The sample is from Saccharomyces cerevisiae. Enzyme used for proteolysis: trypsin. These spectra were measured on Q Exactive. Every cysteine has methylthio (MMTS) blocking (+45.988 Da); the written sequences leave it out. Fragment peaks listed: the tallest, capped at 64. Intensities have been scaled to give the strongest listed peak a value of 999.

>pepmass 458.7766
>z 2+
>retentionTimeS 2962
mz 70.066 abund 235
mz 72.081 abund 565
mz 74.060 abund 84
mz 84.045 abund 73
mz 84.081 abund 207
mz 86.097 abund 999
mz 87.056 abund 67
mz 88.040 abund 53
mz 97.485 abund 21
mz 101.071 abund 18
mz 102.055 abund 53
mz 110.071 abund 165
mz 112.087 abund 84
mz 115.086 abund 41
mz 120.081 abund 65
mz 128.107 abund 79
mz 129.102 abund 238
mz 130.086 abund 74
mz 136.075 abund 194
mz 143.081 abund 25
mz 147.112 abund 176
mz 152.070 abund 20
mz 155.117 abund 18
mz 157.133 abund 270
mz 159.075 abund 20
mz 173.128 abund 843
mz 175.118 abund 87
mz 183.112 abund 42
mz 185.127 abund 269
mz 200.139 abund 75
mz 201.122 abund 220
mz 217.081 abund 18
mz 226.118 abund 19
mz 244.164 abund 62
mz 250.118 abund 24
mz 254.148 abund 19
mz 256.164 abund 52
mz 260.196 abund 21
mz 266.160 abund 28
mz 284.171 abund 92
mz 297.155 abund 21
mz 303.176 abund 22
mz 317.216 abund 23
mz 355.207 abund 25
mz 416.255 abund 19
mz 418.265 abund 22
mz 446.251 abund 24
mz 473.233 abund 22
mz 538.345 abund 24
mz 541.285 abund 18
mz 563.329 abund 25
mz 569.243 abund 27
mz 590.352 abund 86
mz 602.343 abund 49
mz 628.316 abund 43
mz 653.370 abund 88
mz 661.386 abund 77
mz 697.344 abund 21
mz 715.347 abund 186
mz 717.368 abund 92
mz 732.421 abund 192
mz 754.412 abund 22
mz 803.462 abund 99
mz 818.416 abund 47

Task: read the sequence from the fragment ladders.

The precursor's neutral mass is 915.539 Da, given m/z 458.7766 and charge 2+.

From the C-terminus, the y series, with water plus one proton (19.018) as its origin:
y1 147.112: +128.094 = K
y2 260.196: +113.084 = L/I
y3 317.216: +57.020 = G
y4 418.265: +101.049 = T
y6 590.352: +172.087 = tentatively A + T, order unknown
y7 661.386: +71.034 = A
y8 732.421: +71.035 = A
y9 803.462: +71.041 = A
MH+ - last y ion: 113.08 = L/I

b ions read from the N-terminal end; the starting point is a proton (1.007):
b2 185.127: +184.120 = tentatively A + L/I, order unknown
b3 256.164: +71.037 = A

Partial sequence: LAAA[gap 172.087]TGLK. L = Leu or Ile.

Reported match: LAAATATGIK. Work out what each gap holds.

The gap of 172.087 is TA, calculated 172.085.
Whole peptide: calculated 915.539 Da, measured 915.539.

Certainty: 99%
Identified fragments: imm. L/I (86.097), a2 (157.133), b2 (185.127), y1-18 (129.102), imm. K-17 (84.081), y8 (732.421), y1 (147.112), y9 (803.462), y6 (590.352), imm. T (74.060), y7 (661.386), y1-17 (130.086), b3 (256.164), y3 (317.216), y4 (418.265), y2 (260.196)